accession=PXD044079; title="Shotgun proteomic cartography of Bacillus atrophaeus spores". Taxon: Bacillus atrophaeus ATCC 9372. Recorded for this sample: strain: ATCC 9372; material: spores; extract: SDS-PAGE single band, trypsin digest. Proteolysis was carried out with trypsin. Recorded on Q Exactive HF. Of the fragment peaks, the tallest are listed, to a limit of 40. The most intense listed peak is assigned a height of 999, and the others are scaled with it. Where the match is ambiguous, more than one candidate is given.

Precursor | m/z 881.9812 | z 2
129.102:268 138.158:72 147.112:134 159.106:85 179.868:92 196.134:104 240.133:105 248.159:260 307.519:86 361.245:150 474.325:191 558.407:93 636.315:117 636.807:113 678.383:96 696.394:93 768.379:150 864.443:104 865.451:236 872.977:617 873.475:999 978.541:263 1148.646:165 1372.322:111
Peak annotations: 129.102 is y1-H2O, 147.112 is y1, 240.133 is b2-NH3, 248.159 is y2, 361.245 is y3, 474.325 is y4, 636.315 is b11-H2O(2+), 636.807 is b11-NH3(2+), 696.394 is y12(2+), 768.379 is b7-NH3, 865.451 is y7, 872.977 is parent-H2O(2+), 873.475 is parent-NH3(2+), 978.541 is y8, 1148.646 is y10
Rank 1: QKDKDAVIEFDILTK (secure)
Theoretical neutral mass: 1761.9513 Da; Bond coverage: 8 of 14; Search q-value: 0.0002; Protein match: Ribosome-binding ATPase YchF (ychF, A0ABN3ZF30); Protein positions: 153-167; Taxon: Bacillus atrophaeus; Observed mass: 1761.948 Da; Order taken from the database: Q1-D3, K4-D5, A6-V7, E9-D11